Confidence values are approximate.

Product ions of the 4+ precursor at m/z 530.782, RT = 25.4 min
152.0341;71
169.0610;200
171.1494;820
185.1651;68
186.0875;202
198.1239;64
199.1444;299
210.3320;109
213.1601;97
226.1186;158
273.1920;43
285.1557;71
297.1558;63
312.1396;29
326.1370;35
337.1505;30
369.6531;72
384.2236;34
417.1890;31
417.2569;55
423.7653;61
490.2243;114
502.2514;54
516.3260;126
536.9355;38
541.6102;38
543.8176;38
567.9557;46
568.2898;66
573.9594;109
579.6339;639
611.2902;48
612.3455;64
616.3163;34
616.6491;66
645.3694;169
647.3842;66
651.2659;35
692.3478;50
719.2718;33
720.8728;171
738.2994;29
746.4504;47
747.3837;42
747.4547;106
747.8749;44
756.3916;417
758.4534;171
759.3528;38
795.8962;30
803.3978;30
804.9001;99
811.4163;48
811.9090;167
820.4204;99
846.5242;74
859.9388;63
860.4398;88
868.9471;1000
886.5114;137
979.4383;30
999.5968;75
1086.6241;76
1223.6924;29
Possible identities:
  VVGQPQAGC(cam)HSLQLEVNRK (0.99)
Mods: carbamidomethylation on C9
Theoretical neutral mass: 2119.0957 Da
Intensity explained: 72%
Bond coverage: 13 of 18
From protein: N-formylglutamate amidohydrolase (hutG2, Q0KCM1)
Taxon: Cupriavidus necator
Residues whose order the peaks leave open: G3-Q4, G8-C9, N17-K19
Peak assignments:
152.0341;71 ?
169.0610;200 ?
171.1494;820 a2
185.1651;68 ?
186.0875;202 internal GQ
198.1239;64 internal QP-28
199.1444;299 b2
210.3320;109 ?
213.1601;97 ?
226.1186;158 internal QP
273.1920;43 ?
285.1557;71 internal VGQ
297.1558;63 internal PQA
312.1396;29 ?
326.1370;35 ?
337.1505;30 ?
369.6531;72 ?
384.2236;34 b4
417.1890;31 ?
417.2569;55 y3
423.7653;61 ?
490.2243;114 ?
502.2514;54 ?
516.3260;126 y4
536.9355;38 ?
541.6102;38 ?
543.8176;38 y9^2
567.9557;46 ?
568.2898;66 ?
573.9594;109 ?
579.6339;639 y15^3
611.2902;48 ?
612.3455;64 y10^2
616.3163;34 ?
616.6491;66 ?
645.3694;169 y5
647.3842;66 ?
651.2659;35 internal PQAGC(cam)H
692.3478;50 ?
719.2718;33 ?
720.8728;171 y12^2
738.2994;29 ?
746.4504;47 ?
747.3837;42 y13-18^2
747.4547;106 ?
747.8749;44 y13-17^2
756.3916;417 y13^2
758.4534;171 y6
759.3528;38 ?
795.8962;30 ?
803.3978;30 ?
804.9001;99 ?
811.4163;48 y14-18^2
811.9090;167 y14-17^2
820.4204;99 y14^2
846.5242;74 ?
859.9388;63 y15-18^2
860.4398;88 y15-17^2
868.9471;1000 y15^2
886.5114;137 y7
979.4383;30 ?
999.5968;75 y8
1086.6241;76 y9
1223.6924;29 y10

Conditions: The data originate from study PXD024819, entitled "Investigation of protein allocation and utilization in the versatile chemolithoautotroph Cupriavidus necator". Sampled organism(s): Cupriavidus necator H16. Sample details: strain: H16 (DSM 428); genome: GCA_000009285.2; material: whole cells; setting: chemostat steady state; medium: minimal medium, ammonium limitation (fructose carbon source); dilution rate: 0.25 per hour. The protease used was trypsin. Spectra were acquired by HCD fragmentation; the instrument was Q Exactive HF.